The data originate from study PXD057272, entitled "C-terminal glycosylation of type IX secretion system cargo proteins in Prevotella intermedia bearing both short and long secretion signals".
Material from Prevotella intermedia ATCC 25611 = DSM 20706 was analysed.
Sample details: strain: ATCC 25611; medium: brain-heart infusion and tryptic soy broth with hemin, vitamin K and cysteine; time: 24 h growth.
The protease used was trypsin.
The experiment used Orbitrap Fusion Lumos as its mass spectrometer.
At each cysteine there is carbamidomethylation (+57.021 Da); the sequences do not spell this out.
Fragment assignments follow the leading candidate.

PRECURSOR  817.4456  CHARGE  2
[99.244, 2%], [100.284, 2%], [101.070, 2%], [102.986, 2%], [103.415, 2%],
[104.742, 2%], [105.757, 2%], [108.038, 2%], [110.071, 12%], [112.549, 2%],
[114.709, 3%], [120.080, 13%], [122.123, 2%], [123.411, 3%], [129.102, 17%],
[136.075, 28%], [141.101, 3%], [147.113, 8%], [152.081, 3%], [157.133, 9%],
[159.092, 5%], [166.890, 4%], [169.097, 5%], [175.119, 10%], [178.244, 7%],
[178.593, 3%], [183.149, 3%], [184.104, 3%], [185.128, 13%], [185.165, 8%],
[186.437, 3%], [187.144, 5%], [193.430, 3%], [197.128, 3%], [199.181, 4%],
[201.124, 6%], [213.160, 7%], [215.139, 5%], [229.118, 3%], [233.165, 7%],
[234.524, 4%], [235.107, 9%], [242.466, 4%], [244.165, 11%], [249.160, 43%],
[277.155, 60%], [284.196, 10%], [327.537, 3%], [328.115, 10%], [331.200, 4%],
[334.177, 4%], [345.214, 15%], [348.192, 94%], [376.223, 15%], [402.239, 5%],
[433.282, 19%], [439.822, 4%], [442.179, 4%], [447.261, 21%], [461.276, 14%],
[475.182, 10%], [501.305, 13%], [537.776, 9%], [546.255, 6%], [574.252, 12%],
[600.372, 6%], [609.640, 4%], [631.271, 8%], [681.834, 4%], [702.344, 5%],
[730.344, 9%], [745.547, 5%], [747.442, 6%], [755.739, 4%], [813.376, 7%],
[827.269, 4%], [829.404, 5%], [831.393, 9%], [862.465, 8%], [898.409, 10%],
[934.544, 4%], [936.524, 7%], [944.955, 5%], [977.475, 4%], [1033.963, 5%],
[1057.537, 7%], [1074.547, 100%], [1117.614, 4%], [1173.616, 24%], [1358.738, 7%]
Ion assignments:
147.113  y1+
244.165  y2+
345.214  y3+
501.305  y5+
600.372  y6+
747.442  y7+
862.465  y8+
1074.547  y10+
537.776  y10++
1173.616  y11+
277.155  b2+
348.192  b3+
461.276  b4+
129.102  y1-H2O+
249.160  a2+
433.282  a4+
157.133  internal-AI-CO
185.128  internal-AI
185.165  internal-IV-CO
197.128  internal-VP
201.124  internal-VT
213.160  internal-IV
235.107  internal-YA
284.196  internal-AIV
328.115  internal-PDD
447.261  internal-YAIV
475.182  internal-PDDF
574.252  internal-PDDFV
631.271  internal-PDDFVG
120.080  F immonium
136.075  Y immonium
Likeliest peptide: LYAIVPDDFVGVTPK
ID confidence: firm, 99%
Alternative assignments: none in contention
Molecular formula: C78H120N16O22; Theoretical neutral mass: 1632.8763 Da; Share of listed intensity explained: 69%; Bond coverage: 11 of 14; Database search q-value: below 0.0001; From protein: Na(+)-translocating NADH-quinone reductase subunit A (nqrA, A0A2M8TJM8); Taxon: Prevotella intermedia; Neutral mass: 1632.877 Da; Order not shown by the fragments: L1-Y2, P6-D7, G11-V12